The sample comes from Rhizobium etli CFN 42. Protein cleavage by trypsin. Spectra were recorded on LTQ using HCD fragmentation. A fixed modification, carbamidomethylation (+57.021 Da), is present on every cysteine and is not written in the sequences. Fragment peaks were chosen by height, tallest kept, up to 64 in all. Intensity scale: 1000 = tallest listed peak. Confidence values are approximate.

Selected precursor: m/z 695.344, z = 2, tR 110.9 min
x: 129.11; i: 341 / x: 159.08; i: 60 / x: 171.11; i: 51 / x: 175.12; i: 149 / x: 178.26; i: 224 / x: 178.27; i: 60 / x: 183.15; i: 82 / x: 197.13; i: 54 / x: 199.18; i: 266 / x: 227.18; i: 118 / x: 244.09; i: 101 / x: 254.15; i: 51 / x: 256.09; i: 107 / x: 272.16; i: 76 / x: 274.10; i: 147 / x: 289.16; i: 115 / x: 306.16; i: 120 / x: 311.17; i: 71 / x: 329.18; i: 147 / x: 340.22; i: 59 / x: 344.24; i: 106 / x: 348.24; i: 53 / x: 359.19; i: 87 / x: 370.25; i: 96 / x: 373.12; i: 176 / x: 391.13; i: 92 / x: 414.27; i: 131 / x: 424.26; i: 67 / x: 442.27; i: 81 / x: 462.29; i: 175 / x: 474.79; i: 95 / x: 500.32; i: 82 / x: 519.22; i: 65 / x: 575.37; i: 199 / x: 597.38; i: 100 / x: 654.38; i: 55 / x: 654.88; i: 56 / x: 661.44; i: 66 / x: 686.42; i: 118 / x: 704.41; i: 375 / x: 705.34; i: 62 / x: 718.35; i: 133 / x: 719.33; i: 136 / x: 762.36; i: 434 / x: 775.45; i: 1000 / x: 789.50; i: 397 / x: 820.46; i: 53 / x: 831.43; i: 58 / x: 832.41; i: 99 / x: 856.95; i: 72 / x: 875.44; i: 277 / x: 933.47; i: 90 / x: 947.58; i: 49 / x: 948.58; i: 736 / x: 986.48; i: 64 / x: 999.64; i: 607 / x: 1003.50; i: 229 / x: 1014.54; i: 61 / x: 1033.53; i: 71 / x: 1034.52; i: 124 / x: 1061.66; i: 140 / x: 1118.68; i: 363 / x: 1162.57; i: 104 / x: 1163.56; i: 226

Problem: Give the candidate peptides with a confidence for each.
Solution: GTDIQLGGNLDMR (confident)

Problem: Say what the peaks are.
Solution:
| m/z | ion |
|---|---|
| 159.08 | b_2 |
| 175.12 | y_1 |
| 256.09 | b_3-H2O |
| 274.10 | b_3 |
| 306.16 | y_2 |
| 705.34 | y_6 |
| 762.36 | y_7 |
| 875.44 | y_8 |
| 986.48 | y_9-NH3 |
| 1003.50 | y_9 |